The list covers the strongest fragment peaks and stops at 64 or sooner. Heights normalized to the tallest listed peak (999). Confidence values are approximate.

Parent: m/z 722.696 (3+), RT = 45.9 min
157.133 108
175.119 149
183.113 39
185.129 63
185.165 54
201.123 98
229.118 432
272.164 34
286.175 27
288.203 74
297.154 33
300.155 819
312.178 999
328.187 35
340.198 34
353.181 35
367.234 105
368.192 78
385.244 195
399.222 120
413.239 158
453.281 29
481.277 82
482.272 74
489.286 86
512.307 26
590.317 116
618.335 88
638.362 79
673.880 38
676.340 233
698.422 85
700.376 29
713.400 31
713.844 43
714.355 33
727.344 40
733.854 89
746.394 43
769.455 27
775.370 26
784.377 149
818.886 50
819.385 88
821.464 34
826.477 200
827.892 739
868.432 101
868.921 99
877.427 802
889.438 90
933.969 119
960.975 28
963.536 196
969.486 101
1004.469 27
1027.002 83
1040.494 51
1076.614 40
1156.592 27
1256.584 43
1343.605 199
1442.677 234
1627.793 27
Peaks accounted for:
312.178	y(2)
300.155	b(3)
877.427	y(16)^2
827.892	y(15)^2
229.118	b(2)
1442.677	b(14)
676.340	y(12)^2
385.244	a(4)
413.239	b(4)
784.377	y(14)^2
175.119	y(1)
399.222	internal DAIV
933.969	y(17)^2
590.317	y(10)^2
157.133	internal AI-CO
969.486	y(18)^2
868.921	y(16)-NH3^2
201.123	a(2)
733.854	y(13)^2
819.385	y(15)-NH3^2
489.286	y(8)^2
1027.002	y(19)^2
482.272	internal DRPL
185.129	internal AI
818.886	y(15)-H2O^2
821.464	y(7)
272.164	a(3)
960.975	y(18)-NH3^2
512.307	b(5)
775.370	y(14)-H2O^2
Proposed peptide: LDAIVSTDGDSDRPLLADHR
ID confidence: very high, 99%
PTMs: none; Matched intensity: 75%; Bonds covered: 14 of 19; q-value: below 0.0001; Taxon: Paracoccus denitrificans; Precursor neutral mass: 2165.066 Da; Stretches of unproven order: G9-D10, S11-D12, L15-D18

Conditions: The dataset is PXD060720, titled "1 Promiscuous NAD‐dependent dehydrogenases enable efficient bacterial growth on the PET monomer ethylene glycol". Sample origin: Paracoccus denitrificans SD1. Sample details: material: cells. The proteins had been digested by trypsin. MS instrument: Orbitrap Exploris 480 | fragmentation: HCD.